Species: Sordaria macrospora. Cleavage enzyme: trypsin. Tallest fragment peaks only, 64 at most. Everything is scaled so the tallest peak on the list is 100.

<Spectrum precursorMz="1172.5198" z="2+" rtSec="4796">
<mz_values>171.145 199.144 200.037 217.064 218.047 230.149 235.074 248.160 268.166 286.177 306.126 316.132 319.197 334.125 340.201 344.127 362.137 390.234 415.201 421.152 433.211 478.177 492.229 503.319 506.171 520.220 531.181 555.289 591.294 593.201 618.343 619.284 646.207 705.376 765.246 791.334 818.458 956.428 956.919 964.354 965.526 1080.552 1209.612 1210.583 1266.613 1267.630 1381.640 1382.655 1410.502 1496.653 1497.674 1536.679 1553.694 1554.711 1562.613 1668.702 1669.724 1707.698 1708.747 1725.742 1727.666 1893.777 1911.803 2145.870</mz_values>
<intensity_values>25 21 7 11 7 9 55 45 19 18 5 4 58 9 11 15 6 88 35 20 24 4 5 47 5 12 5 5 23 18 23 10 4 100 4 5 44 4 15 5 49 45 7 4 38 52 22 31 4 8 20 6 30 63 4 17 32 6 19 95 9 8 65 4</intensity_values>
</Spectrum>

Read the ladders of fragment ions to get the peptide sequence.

The precursor has m/z 1172.5198 and charge 2+, which gives a neutral mass of 2343.025 Da.

The y series is read from the C-terminus and starts from water plus a proton (19.018):
y2 248.160: +229.142 = a gap that may be K + T (this step gives no order)
y3 319.197: +71.037 = A
y4 390.234: +71.037 = A
y5 503.319: +113.085 = L/I
y6 618.343: +115.024 = D
y7 705.376: +87.033 = S
y8 818.458: +113.082 = L/I
y9 965.526: +147.068 = F
y10 1080.552: +115.026 = D
y11 1209.612: +129.060 = E
y? 1553.694: +344.082 = an unread stretch
y? 1668.702: +115.008 = D
y? 1725.742: +57.040 = G
y? 1911.803: +186.061 = W
y? 2145.870: +234.067 = a gap that may be M(+15.99) + S (this step gives no order)
Interval from the last y ion to the full peptide (MH+): 198.16 = an unread stretch

From the N-terminus, the b series, with one proton (1.007) as its origin:
b2 199.144: +198.137 = a gap consistent with V + V
b3 286.177: +87.033 = S
b4 433.211: +147.034 = M(+15.99)
b5 619.284: +186.073 = W
b7 791.334: +172.050 = a gap that may be D + G (this step gives no order)

Combined: [gap 198.137]SM[Oxidation]WGD[gap 344.082]EDFLSDLAA[gap 229.142]. These steps give only the mass of each gap. Read L as L or I.

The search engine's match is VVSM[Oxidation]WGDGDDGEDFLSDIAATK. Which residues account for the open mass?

- VV: calculated 198.137, observed 198.137
- GDDG: calculated 344.097, observed 344.082
- TK: calculated 229.143, observed 229.142
Peptide mass: 2343.021 Da (calculated).

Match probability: 0.99
Explained peaks:
ion	m/z
b2	199.144
internal SM[Oxidation]-H2O	217.064
y2-H2O	230.149
internal SM[Oxidation]	235.074
y2	248.160
b3-H2O	268.166
b3	286.177
y3	319.197
y4	390.234
b4-H2O	415.201
internal SM[Oxidation]W	421.152
b4	433.211
internal SM[Oxidation]WG	478.177
y5	503.319
internal M[Oxidation]WGD	506.171
internal VSM[Oxidation]W	520.220
b5-CH4SO	555.289
a5	591.294
y6	618.343
b5	619.284
y7	705.376
b7	791.334
y8	818.458
y9	965.526
y10	1080.552
y11	1209.612
y12	1266.613
y13	1381.640
y13 iso1	1382.655
y14	1496.653
y15-NH3	1536.679
y15	1553.694
y16	1668.702
y17	1725.742
y18	1911.803
y20	2145.870